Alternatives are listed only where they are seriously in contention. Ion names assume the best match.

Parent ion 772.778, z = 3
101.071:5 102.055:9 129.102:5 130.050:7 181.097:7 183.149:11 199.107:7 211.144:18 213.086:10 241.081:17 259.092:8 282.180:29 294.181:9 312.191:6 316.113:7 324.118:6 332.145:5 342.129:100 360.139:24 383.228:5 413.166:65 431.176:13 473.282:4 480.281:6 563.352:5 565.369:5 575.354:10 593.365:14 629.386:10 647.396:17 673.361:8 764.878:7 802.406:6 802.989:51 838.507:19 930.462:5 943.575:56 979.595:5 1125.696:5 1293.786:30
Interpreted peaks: 1125.696 y10+; 563.352 y10++; 1293.786 y12+; 647.396 y12++; 802.989 y15++; 838.507 y16++; 943.575 y18++; 130.050 b1+; 259.092 b2+; 360.139 b3+; 431.176 b4+; 129.102 y1-H2O+; 241.081 b2-H2O+; 342.129 b3-H2O+; 413.166 b4-H2O+; 102.055 a1+; 332.145 a3+; 181.097 int PT-H2O; 183.149 int PL-CO; 199.107 int PT; 211.144 int PL; 282.180 int APL; 294.181 int PTI-H2O; 312.191 int PTI; 383.228 int TAPL; 480.281 int PLAPT; 593.365 int PLAPTI
Putative IDs:
1) [Acetyl]-SETAPLAPTIPAPAEKTPVKKK [good]
Monoisotopic mass: 2315.3100 Da
Backbone bonds with an ion: 8 of 21
Protein: Histone H1.3 (H1-3, P16402)
Position in protein: 2-23
Observed mass: 2315.312 Da
Stretches of unproven order: P5-L6, P8-I10, P11-A12, P13-K22

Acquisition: The sample was prepared from Homo sapiens. Proteolysis: trypsin. The experiment used HCD for fragmentation.